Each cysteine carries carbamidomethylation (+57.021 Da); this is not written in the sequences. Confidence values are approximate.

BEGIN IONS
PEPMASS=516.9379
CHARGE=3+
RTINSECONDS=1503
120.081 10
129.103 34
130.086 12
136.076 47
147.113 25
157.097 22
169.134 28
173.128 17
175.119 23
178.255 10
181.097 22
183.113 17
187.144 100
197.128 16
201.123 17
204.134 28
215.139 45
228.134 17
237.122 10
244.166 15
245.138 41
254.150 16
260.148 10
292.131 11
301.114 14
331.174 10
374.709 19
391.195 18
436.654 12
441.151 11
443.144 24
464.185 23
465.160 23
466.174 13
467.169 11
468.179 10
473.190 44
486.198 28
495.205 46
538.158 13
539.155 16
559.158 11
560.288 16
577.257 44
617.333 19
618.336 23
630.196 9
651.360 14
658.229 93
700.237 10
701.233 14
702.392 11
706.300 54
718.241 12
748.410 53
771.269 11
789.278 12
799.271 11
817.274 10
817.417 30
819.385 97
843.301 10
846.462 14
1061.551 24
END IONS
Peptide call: YQPVAGGQPPEHLR
Probability: 0.90
Modifications: none
Mass error: +4.8 ppm
Matched intensity: 12%
Backbone bonds with an ion: 5 of 13
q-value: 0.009
Observed mass: 1547.792 Da
Peak annotations:
| m/z | ion |
|---|---|
| 136.076 | immonium Y |
| 175.119 | y1 |
| 292.131 | b2 |
| 374.709 | y6(2+) |
| 651.360 | y5 |
| 748.410 | y6 |
| 1061.551 | y10 |
Probable second peptide in the scan: TLLEGEESR, charge 2, m/z 517.26; its peaks: b2 215.139, y3 391.195, y5 577.257, y6 706.300, y7 819.385

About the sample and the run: This one is from Moorella thermoacetica ATCC 39073. Experimental condition: strain: ATCC 39073. Proteins were digested with trypsin. Fragmentation was carried out by HCD, with Orbitrap Fusion Lumos as the instrument.